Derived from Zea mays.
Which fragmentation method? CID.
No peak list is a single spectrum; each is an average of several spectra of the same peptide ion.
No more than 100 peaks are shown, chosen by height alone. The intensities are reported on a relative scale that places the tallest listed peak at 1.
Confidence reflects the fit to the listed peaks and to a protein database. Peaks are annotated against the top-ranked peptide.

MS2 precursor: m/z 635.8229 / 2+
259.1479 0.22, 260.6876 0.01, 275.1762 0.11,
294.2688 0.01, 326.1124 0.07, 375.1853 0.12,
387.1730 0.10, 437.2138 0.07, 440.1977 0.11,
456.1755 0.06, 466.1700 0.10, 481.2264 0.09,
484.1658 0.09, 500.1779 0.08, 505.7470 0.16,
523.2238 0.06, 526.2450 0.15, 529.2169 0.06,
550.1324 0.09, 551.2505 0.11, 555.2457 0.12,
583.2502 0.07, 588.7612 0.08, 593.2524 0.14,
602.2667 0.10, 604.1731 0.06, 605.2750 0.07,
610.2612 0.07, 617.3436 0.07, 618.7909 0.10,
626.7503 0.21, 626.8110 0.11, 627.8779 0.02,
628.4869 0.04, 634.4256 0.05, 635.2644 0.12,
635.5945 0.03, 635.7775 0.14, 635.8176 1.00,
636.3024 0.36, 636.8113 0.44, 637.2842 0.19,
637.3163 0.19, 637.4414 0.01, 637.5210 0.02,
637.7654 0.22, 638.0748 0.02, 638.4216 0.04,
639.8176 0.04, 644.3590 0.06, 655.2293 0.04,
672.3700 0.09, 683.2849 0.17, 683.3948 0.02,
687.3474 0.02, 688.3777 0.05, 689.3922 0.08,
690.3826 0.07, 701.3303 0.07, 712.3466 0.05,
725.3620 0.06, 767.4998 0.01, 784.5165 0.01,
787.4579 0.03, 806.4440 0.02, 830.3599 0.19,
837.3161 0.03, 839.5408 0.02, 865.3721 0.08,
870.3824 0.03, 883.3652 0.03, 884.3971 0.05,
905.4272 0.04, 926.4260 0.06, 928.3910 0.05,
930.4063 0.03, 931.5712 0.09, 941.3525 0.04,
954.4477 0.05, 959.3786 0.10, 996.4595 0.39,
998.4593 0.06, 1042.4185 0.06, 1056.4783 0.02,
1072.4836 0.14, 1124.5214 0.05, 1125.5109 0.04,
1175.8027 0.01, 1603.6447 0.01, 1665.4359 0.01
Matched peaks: 275.1762 y2, 617.3436 y5, 688.3777 y6, 787.4579 y7, 484.1658 b5, 583.2502 b6, 883.3652 b9, 996.4595 b10, 1124.5214 b11, 466.1700 b5-18, 865.3721 b9-18, 456.1755 a5, 555.2457 a6, 626.8110 precursor-18^2, 635.8176 precursor^2, 1125.5109 b11 M+1
Plausible peptides: {"SSGDHVATQIQK": "near certain, 99%"}
Chemical formula: C52H87N17O20; Calculated monoisotopic mass: 1269.6313 Da; Explained intensity: 28%; Stretches of unproven order: S1-H5, T8-Q9